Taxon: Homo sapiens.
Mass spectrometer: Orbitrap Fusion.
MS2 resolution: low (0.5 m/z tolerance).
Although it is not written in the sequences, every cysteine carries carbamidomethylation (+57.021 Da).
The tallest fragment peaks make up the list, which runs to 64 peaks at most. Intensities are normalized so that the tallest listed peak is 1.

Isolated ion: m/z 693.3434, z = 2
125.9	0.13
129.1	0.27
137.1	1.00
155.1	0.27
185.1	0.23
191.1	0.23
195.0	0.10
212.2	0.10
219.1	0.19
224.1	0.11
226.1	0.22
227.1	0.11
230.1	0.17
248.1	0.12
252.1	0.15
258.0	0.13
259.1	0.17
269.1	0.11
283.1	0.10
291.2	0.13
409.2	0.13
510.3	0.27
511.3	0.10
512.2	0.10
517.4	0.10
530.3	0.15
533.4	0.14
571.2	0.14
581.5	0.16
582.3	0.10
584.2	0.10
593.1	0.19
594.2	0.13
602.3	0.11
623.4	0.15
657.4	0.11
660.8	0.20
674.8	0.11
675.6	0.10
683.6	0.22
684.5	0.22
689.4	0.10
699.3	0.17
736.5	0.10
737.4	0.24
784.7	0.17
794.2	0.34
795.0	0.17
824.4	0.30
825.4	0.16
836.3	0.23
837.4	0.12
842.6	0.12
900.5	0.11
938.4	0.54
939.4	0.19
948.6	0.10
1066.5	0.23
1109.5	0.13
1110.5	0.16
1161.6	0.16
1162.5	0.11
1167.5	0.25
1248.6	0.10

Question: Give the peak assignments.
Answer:
y1	185.1
a2	191.1
b2	219.1
y3	409.2
y4	510.3
y4 M+1	511.3
y5	623.4
precursor-H2O^2+	684.5
y6	737.4
y7	824.4
y7 M+1	825.4
y8	938.4
y8 M+1	939.4
y9	1066.5
y10	1167.5

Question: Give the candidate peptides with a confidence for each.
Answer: AFTQNSNLTSHR(+10.01)
Confidence: near certain

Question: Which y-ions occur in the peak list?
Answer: y1, y3, y4, y5, y6, y7, y8, y9 and y10.

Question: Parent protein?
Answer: Zinc finger protein 160 (ZNF160, Q9HCG1), residues 265 to 276.

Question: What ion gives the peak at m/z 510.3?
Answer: The identity of the m/z 510.3 peak is y4: the last 4 residues (TSHR), charge 1+.

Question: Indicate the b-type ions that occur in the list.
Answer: b2.